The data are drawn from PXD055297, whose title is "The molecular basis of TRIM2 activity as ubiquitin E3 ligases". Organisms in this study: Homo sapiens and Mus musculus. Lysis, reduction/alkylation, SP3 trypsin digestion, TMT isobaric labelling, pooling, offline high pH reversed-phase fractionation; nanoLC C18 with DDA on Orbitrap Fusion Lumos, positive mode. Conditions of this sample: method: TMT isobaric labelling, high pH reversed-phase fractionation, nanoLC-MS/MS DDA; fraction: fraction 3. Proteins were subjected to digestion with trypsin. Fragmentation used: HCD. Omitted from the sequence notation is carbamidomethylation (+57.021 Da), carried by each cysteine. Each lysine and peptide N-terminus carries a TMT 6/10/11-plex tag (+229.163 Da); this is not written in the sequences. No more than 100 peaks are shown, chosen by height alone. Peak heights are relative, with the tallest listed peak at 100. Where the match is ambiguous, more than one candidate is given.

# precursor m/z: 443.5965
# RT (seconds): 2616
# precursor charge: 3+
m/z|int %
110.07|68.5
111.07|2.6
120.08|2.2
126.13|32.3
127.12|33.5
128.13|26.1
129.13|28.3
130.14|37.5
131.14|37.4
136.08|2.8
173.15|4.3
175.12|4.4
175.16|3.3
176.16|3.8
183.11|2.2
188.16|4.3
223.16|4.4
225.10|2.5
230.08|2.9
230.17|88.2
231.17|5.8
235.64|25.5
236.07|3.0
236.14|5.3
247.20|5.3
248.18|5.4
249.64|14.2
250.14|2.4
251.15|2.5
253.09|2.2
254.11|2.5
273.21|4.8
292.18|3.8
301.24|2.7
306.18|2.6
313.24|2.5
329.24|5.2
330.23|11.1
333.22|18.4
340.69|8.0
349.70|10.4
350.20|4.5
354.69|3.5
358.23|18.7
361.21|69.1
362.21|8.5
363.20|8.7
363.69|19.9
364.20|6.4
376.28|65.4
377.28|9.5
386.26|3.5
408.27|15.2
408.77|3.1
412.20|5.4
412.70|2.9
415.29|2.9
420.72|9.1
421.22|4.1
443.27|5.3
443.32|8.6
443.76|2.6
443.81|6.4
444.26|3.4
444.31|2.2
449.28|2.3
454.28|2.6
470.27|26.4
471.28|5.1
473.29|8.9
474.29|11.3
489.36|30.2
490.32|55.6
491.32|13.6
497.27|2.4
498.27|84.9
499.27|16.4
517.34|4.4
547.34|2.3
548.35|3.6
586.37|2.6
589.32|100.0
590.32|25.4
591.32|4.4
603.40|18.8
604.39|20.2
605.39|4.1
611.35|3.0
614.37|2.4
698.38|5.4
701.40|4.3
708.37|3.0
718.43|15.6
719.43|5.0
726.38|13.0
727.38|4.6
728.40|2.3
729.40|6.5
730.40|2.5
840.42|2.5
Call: MHINDLK
Probability: 99%
Alternative assignments: nothing close
Formula: C53[13C]8H103N13[15N]2O15S | Share of listed intensity explained: 61% | Cleavages seen: 6 of 6
Peak identities:
  110.07 Imm-H
  111.07 Imm-H+i
  126.13 reporter ion
  127.12 reporter ion
  128.13 reporter ion
  129.13 reporter ion
  130.14 reporter ion
  131.14 reporter ion
  223.16 internal HI-28
  230.08 internal ND
  230.17 intact tag
  231.17 intact tag+i
  249.64 b(2)^2
  250.14 b(2)^2+i
  251.15 internal HI
  306.18 b(3)^2
  333.22 a(1)
  354.69 b(4)-17^2
  361.21 b(1)
  362.21 b(1)+i
  363.20 b(4)^2
  376.28 y(1)
  377.28 y(1)+i
  412.20 b(5)-17^2
  412.70 b(5)-17^2+i
  420.72 b(5)^2
  421.22 b(5)^2+i
  470.27 a(2)
  471.28 a(2)+i
  489.36 y(2)
  498.27 b(2)
  499.27 b(2)+i
  586.37 y(3)-18
  604.39 y(3)
  605.39 y(3)+i
  611.35 b(3)
  701.40 y(4)-17
  708.37 b(4)-17
  718.43 y(4)
  719.43 y(4)+i
  840.42 b(5)